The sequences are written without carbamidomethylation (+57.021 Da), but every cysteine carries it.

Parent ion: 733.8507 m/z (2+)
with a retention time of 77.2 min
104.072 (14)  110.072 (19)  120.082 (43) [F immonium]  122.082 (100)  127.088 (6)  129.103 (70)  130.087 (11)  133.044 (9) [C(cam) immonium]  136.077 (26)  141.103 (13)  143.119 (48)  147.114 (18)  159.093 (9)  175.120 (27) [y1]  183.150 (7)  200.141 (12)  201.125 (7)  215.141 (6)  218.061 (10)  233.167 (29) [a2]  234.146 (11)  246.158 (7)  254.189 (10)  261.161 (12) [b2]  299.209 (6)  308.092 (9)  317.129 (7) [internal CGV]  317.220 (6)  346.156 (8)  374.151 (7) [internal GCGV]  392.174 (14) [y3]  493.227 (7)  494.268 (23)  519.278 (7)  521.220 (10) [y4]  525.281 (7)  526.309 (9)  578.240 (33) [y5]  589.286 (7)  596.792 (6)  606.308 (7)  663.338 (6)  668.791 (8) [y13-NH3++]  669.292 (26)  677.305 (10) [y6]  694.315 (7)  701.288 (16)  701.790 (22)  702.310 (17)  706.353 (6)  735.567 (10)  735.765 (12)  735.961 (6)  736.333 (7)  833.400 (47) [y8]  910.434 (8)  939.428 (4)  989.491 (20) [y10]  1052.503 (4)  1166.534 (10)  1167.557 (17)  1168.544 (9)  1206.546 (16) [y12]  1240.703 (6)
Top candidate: IFGCGVVGVGEGCR (0.99)
Molecular formula: C61H99N19O19S2
Theoretical neutral mass: 1465.6806 Da
Precursor mass error: +4.3 ppm
Matched intensity: 29%
Cleavage: one end was not made by the enzyme
Residues whose order the peaks leave open: I1-F2, G3-C4, G5-V6, V7-G8, G12-C13

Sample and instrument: Organisms in this study: Ixodes scapularis and Oryctolagus cuniculus. Proteolytic enzyme: trypsin. Instrument of acquisition: Q Exactive HF.